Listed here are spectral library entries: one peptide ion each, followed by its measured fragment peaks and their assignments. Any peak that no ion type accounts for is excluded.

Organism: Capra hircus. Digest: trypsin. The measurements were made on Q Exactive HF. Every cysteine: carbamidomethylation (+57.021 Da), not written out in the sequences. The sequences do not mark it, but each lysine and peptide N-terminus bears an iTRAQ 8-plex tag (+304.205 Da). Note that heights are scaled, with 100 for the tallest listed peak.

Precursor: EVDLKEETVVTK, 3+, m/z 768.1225
102.0550 Th, 10 immonium E; 305.2087 Th, 23 cleaved tag; 406.2559 Th, 13 a1; 429.2310 Th, 4 internal ETVV
434.2508 Th, 94 b1; 451.3137 Th, 41 y1; 505.3250 Th, 12 a2; 533.3190 Th, 30 b2
552.3609 Th, 46 y2; 597.3691 Th, 18 b5^2+; 630.3377 Th, 5 b3-H2O; 648.3461 Th, 100 b3
651.4311 Th, 34 y3; 661.8865 Th, 17 b6^2+; 726.4116 Th, 26 b7^2+; 733.4335 Th, 6 a4
750.4976 Th, 13 y4; 761.4315 Th, 32 b4; 771.4762 Th, 6 y8^2+; 776.9371 Th, 27 b8^2+
817.4639 Th, 9 b9-H2O^2+; 826.4672 Th, 20 b9^2+; 828.0120 Th, 11 y9^2+; 851.5510 Th, 9 y5
875.9947 Th, 11 b10^2+; 917.5159 Th, 4 b11-H2O^2+; 935.0537 Th, 4 y11^2+; 962.5660 Th, 4 y6-H2O
980.5817 Th, 9 y6; 1091.6172 Th, 5 y7-H2O; 1109.6359 Th, 9 y7; 1834.0474 Th, 4 b11-H2O
Confidence: 0.99

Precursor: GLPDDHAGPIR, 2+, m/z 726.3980
110.0715 Th, 25 immonium H; 127.0870 Th, 8 internal GP-CO; 155.0821 Th, 7 internal GP; 175.1198 Th, 22 y1
226.1183 Th, 8 internal AGP; 362.2303 Th, 100 b1; 425.2495 Th, 8 y4-NH3; 442.2793 Th, 15 y4
447.3177 Th, 47 a2; 475.3150 Th, 27 b2; 513.3125 Th, 11 y5; 536.2087 Th, 9 internal PDDHA
593.2302 Th, 10 internal PDDHAG; 650.3747 Th, 81 y6; 748.3808 Th, 8 y7-NH3; 765.4014 Th, 22 y7
802.4100 Th, 9 b5; 977.4831 Th, 27 y9
Confidence: 0.99

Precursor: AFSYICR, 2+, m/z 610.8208
112.0871 Th, 18 immonium R-NH3; 133.0431 Th, 24 immonium C(cam); 136.0754 Th, 71 immonium Y; 158.0925 Th, 24 y1-NH3
175.1189 Th, 100 y1; 305.2099 Th, 18 cleaved tag; 306.1450 Th, 20 y4^2+; 318.1230 Th, 60 y2-NH3
335.1501 Th, 19 y2; 376.2451 Th, 51 b1; 423.2026 Th, 11 y6^2+; 431.2063 Th, 18 y3-NH3
448.2312 Th, 12 y3; 495.3189 Th, 14 a2; 523.3104 Th, 22 b2; 592.3339 Th, 24 b3-H2O
698.3217 Th, 29 y5; 745.4178 Th, 14 a4; 755.4014 Th, 17 b4-H2O; 773.4077 Th, 21 b4
845.3941 Th, 40 y6; 886.4926 Th, 10 b5
Confidence: 0.85

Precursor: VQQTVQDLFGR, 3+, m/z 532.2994
101.0710 Th, 58 immonium Q; 112.0865 Th, 6 immonium R-NH3; 158.0919 Th, 10 y1-NH3; 173.1286 Th, 10 internal TV-CO
175.1190 Th, 18 y1; 201.1230 Th, 6 internal TV; 215.1142 Th, 11 y2-NH3; 216.0978 Th, 2 internal QD-CO
228.1351 Th, 5 internal VQ; 229.1171 Th, 4 internal DL; 232.1409 Th, 12 y2; 233.1655 Th, 4 internal LF-CO
244.0929 Th, 15 internal QD; 257.1253 Th, 3 internal QQ; 261.1588 Th, 2 internal LF; 311.1701 Th, 2 internal QTV-H2O
329.1823 Th, 2 internal QTV; 340.1591 Th, 5 internal QQT-H2O; 343.1615 Th, 5 internal VQD; 357.1770 Th, 8 internal QDL
358.1742 Th, 2 internal QQT; 359.1879 Th, 3 y6-H2O^2+; 362.1828 Th, 11 y3-NH3; 376.2834 Th, 14 a1
379.2090 Th, 17 y3; 404.2775 Th, 100 b1; 475.2654 Th, 3 y4-NH3; 492.2933 Th, 41 y4
590.2933 Th, 2 y5-NH3; 607.3207 Th, 21 y5; 632.3975 Th, 3 a3; 643.3740 Th, 2 b3-NH3
660.3954 Th, 13 b3; 717.3729 Th, 6 y6-H2O; 718.3534 Th, 15 y6-NH3; 735.3790 Th, 34 y6
743.4338 Th, 13 b4-H2O; 761.4423 Th, 4 b4; 834.4473 Th, 12 y7; 935.4908 Th, 8 y8
1046.5220 Th, 2 y9-NH3; 1063.5461 Th, 2 y9
Confidence: 0.99

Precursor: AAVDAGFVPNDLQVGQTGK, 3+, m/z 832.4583
101.0708 Th, 12 immonium Q; 157.0972 Th, 3 internal VG; 184.1085 Th, 4 internal PN-CO; 186.0876 Th, 4 internal GQ
200.1395 Th, 5 internal QV-CO; 201.1236 Th, 3 internal DL-CO; 212.1029 Th, 25 internal PN; 228.1336 Th, 2 internal QV
229.1175 Th, 3 internal DL; 230.0777 Th, 5 internal ND; 242.1501 Th, 5 internal LQ; 244.0928 Th, 2 internal DAG
285.1557 Th, 3 internal QVG; 286.1401 Th, 3 internal AVD; 305.2094 Th, 10 cleaved tag; 327.1298 Th, 100 internal PND
343.1601 Th, 5 internal NDL; 348.2505 Th, 3 a1; 357.1766 Th, 3 internal DLQ; 376.2450 Th, 36 b1
419.2899 Th, 6 a2; 426.1983 Th, 6 internal VPND; 440.2144 Th, 20 internal PNDL; 447.2820 Th, 35 b2
451.3136 Th, 13 y1; 508.3348 Th, 28 y2; 518.3567 Th, 6 a3; 546.3512 Th, 24 b3
568.2710 Th, 17 internal PNDLQ; 591.3699 Th, 2 y3-H2O; 609.3826 Th, 25 y3; 661.3777 Th, 44 b4
667.3358 Th, 4 internal PNDLQV; 720.4144 Th, 5 y4-NH3; 732.4155 Th, 21 b5; 737.4441 Th, 6 y4
776.4541 Th, 3 y5-H2O; 777.4408 Th, 4 y5-NH3; 789.4359 Th, 71 b6; 794.4623 Th, 44 y5
875.5226 Th, 2 y6-H2O; 893.5322 Th, 19 y6; 908.5099 Th, 32 a7; 936.5038 Th, 78 b7
1004.5668 Th, 5 y7-NH3; 1007.5798 Th, 8 a8; 1017.5594 Th, 2 b8-H2O; 1021.5892 Th, 6 y7
1035.5735 Th, 52 b8; 1134.6713 Th, 2 y8; 1249.7020 Th, 2 y9; 1361.6932 Th, 3 b11
1460.7819 Th, 2 y11
Confidence: 0.99